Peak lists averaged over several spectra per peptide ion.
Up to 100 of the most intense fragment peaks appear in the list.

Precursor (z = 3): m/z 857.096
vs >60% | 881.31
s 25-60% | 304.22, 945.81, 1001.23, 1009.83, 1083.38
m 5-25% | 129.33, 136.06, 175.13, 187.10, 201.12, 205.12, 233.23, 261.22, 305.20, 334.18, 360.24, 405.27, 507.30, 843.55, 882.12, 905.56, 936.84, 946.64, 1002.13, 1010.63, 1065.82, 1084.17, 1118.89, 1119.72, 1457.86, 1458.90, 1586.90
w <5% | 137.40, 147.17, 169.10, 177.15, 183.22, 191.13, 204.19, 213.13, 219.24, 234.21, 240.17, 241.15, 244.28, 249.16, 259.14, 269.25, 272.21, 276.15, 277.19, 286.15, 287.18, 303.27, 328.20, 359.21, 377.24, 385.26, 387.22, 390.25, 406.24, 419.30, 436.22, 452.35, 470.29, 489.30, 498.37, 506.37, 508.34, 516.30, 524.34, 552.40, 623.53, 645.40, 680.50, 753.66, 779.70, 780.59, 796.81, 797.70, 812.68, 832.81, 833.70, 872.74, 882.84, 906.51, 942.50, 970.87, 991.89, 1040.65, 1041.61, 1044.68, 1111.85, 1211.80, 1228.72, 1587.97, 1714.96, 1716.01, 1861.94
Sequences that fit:
#1 FGEAFQEPASFLAIRPLFEDER | 99%
Formula: C119H173N29O35; Monoisotopic mass: 2568.2649 Da
Peak labels:
- 175.13: y1+
- 304.22: y2+
- 419.30: y3+
- 905.56: y7+
- 753.66: y12++
- 945.81: y16++
- 1009.83: y17++
- 1083.38: y18++
- 1118.89: y19++
- 1211.80: y21++
- 205.12: b2+
- 334.18: b3+
- 405.27: b4+
- 552.40: b5+
- 286.15: y2-H2O+
- 287.18: y2-NH3+
- 201.12: y3-H2O++
- 187.10: b2-H2O+
- 387.22: b4-H2O+
- 177.15: a2+
- 377.24: a4+
- 524.34: a5+
- 881.31: y15++ or b16++
- 936.84: y16-H2O++ or y16-NH3++
- 406.24: b4+ iso1

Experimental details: The biological material was derived from Zea mays. Ion dissociation was performed by HCD. Fragment tolerance: 0.5 m/z.